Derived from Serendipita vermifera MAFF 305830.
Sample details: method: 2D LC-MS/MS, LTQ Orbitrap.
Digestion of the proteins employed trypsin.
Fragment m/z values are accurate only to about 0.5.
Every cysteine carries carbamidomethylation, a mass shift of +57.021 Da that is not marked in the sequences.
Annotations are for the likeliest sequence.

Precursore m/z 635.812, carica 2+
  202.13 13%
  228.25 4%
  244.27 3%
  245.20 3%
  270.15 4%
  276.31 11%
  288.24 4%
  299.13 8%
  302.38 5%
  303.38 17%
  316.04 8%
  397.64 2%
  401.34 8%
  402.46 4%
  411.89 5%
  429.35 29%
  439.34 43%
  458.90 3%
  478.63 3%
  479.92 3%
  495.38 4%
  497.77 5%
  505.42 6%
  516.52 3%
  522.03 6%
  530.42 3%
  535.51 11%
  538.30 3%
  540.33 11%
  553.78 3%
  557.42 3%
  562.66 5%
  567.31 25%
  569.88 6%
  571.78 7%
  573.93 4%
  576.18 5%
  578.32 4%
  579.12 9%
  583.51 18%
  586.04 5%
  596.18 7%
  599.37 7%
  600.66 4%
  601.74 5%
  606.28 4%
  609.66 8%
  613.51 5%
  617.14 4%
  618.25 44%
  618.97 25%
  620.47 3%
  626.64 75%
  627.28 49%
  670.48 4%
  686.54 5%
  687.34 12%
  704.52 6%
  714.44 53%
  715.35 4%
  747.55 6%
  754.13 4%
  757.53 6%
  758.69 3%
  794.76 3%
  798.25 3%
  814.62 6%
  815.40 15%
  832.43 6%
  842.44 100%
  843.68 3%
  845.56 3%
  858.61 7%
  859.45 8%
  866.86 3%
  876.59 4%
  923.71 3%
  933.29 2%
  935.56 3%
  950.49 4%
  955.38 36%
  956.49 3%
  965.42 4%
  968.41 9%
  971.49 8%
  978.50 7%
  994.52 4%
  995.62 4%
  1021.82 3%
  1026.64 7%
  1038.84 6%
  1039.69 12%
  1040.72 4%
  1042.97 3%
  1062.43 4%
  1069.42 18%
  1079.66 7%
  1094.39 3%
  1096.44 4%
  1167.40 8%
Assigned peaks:
276.31: y2 +TR
439.34: y3 +Y
567.31: y4 +Q
714.44: y5 +F
842.44: y6 +Q
955.38: y7 +I
1069.42: y8 +N
535.51: y8^2+
579.12: y9^2+ +S
202.13: b2 +NS
316.04: b3 +N
429.35: b4 +I
557.42: b5 +Q
704.52: b6 +F
832.43: b7 +Q
1096.44: b9 +YT
299.13: b3-NH3
540.33: b5-NH3
687.34: b6-NH3
815.40: b7-NH3
978.50: b8-NH3
288.24: a3
401.34: a4
626.64: p-H2O^2+
715.35: y5 M+1
956.49: y7 M+1
Possible identities:
- NSNIQFQYTR, 0.99
Mods: none
Monoisotopic mass: 1269.6102 Da
Matched intensity: 52%
Cleavages seen: 9 of 9
Source protein: Probable alpha/beta-glucosidase agdC (M408DRAFT_328656, A0A0C2XLJ6)
Location: 103-112
Neutral mass: 1269.609 Da
Order taken from the database: none